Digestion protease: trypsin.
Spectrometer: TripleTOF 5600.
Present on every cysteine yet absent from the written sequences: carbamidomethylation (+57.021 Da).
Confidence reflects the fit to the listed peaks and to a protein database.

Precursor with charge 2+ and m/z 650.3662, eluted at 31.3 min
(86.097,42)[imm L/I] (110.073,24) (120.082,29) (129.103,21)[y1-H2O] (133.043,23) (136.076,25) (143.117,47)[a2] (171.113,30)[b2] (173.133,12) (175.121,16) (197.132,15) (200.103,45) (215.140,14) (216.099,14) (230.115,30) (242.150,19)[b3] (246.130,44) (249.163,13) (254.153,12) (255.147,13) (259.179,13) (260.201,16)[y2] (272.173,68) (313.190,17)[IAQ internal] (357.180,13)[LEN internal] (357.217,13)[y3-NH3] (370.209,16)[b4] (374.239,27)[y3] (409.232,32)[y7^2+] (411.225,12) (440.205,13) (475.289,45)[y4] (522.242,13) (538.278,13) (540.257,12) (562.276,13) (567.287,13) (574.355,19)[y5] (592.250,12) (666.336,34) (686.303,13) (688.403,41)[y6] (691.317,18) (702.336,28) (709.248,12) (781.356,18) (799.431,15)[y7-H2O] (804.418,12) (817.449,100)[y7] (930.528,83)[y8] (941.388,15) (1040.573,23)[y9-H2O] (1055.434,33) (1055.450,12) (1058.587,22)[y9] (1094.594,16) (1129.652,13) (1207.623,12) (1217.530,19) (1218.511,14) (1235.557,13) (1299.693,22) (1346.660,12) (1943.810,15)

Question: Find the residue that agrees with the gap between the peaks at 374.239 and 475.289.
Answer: gap=101.050; residue=threonine (T); residue mass=101.048

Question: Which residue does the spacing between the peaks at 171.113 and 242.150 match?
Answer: The peaks are 71.037 apart, matching alanine (A) with residue mass 71.037.

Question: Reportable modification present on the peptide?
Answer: Modifications to report: none.

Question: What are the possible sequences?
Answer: GIAQLENVTNLK
Conf.: 0.99

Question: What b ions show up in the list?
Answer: b2, b3 and b4.

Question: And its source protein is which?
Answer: Alpha-1,4 glucan phosphorylase (MS3_00004566, A0A095AGK7), residues 15 to 26.